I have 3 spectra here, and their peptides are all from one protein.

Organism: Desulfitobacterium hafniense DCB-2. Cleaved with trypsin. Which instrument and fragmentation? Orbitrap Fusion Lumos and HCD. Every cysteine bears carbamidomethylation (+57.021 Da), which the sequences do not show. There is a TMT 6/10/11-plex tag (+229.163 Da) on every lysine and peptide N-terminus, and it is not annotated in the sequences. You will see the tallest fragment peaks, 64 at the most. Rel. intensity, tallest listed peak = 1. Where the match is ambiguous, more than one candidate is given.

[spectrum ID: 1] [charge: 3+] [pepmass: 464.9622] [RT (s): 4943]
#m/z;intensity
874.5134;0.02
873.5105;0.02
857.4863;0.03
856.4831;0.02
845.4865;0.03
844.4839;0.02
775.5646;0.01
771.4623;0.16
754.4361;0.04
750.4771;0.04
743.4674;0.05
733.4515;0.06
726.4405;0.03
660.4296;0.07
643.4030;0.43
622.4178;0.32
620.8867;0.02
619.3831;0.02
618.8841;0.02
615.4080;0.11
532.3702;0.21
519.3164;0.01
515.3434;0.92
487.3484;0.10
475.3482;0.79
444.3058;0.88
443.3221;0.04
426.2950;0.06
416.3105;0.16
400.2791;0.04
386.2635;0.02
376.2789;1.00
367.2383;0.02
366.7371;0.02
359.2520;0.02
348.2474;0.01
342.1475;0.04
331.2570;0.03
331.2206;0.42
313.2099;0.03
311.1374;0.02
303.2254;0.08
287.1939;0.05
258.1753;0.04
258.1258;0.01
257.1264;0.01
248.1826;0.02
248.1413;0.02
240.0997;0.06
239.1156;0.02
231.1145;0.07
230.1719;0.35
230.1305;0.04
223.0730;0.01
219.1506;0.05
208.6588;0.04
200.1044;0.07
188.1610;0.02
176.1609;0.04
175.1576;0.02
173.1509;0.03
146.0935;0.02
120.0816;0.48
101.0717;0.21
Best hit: TIAQQFVK
Chance of being right: 0.99
Labelled peaks:
mz,ion
376.28,y1
515.34,b3
444.31,b2
475.35,y2
120.08,F immonium
643.40,b4
331.22,b1
230.17,cleaved tag
622.42,y3
101.07,Q immonium
771.46,b5
416.31,a2
615.41,a4
487.35,a3
303.23,a1
200.10,AQ internal
733.45,y4-NH3
426.30,b2-H2O
743.47,a5
750.48,y4
754.44,b5-NH3
359.25,y1-NH3
257.13,QQ internal

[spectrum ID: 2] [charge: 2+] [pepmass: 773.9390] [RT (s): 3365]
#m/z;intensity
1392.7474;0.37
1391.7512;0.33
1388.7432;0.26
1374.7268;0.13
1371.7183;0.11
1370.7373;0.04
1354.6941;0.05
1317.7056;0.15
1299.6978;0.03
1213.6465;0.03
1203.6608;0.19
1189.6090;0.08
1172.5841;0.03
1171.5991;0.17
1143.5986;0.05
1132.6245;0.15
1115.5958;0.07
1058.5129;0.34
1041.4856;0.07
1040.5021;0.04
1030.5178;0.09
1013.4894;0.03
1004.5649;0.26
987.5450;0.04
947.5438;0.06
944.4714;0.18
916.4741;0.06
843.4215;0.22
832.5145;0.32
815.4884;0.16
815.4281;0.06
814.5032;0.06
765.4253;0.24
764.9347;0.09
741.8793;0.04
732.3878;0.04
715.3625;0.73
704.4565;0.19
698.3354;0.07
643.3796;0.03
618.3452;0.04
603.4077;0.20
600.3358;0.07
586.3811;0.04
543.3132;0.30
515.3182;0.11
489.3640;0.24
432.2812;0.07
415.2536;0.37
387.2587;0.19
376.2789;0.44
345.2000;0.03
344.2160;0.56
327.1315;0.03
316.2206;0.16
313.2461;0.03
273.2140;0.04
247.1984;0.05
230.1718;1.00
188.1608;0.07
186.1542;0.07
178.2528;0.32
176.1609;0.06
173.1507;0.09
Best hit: NAQGDQTNLK
Chance of being right: 0.99
Labelled peaks:
mz,ion
230.17,cleaved tag
715.36,b5
344.22,b1
376.28,y1
415.25,b2
1058.51,b8
832.51,y5
543.31,b3
1004.56,y7
765.43,prec-NH3 2+
489.36,y2
843.42,b6
603.41,y3
1203.66,y9
704.46,y4
387.26,a2
944.47,b7
1171.60,b9
316.22,a1
815.49,y5-NH3
1132.62,y8
515.32,a3
1030.52,a8
764.93,prec-H2O 2+
1041.49,b8-NH3
698.34,b5-NH3
1115.60,y8-NH3
600.34,b4
947.54,y6
815.43,a6
916.47,a7
814.50,y5-H2O
1143.60,a9
1040.50,b8-H2O
987.55,y7-NH3
586.38,y3-NH3

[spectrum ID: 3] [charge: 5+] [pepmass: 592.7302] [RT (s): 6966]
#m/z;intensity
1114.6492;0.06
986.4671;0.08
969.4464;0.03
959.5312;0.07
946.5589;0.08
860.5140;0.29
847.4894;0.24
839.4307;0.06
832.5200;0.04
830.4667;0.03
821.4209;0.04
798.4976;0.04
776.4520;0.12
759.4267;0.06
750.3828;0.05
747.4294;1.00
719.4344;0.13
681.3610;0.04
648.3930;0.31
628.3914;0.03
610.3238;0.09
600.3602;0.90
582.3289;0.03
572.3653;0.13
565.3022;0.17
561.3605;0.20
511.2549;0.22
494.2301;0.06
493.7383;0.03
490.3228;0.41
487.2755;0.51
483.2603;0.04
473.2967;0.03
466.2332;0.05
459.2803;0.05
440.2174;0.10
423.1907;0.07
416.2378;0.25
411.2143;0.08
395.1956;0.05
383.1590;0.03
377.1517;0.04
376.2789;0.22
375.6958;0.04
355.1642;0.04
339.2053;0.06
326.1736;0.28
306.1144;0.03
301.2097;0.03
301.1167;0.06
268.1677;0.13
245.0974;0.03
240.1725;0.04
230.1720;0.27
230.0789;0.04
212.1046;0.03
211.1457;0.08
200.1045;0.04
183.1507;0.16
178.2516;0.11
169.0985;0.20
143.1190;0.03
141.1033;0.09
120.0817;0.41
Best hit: ADAIFIPIDNAVASAM(+15.99)PAVAQSANK
Chance of being right: 0.99
Labelled peaks:
mz,ion
747.43,b5
600.36,b4
487.28,b3
490.32,y2
120.08,F immonium
648.39,y4
860.51,b6
326.17,PID internal
230.17,cleaved tag
416.24,b2
847.49,y6
511.25,PIDNA internal
376.28,y1
169.10,PA internal
561.36,y3
183.15,IP-CO internal
572.37,a4
719.43,a5
268.17,PAV internal
776.45,y5
440.22,PIDN internal
610.32,PIDNAV internal
141.10,PA-CO internal
946.56,y7
211.15,IP internal
339.21,PAVA internal
1114.65,y9
301.12,DNA internal
759.43,y5-NH3
459.28,a3
230.08,DN internal
832.52,a6
377.15,ASAM(+15.99) internal
200.10,AQ internal
245.10,M(+15.99)P internal
473.30,y2-NH3
301.21,b1
306.11,SAM(+15.99) internal
830.47,y6-NH3

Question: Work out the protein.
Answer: ABC transporter substrate-binding protein (Dhaf_4553, B8FWQ6).

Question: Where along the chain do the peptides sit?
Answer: NAQGDQTNLK (75-84), TIAQQFVK (85-92), ADAIFIPIDNAVASAMPAVAQSANK (219-243).

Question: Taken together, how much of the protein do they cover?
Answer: They account for 43 of the protein's 329 residues (13%).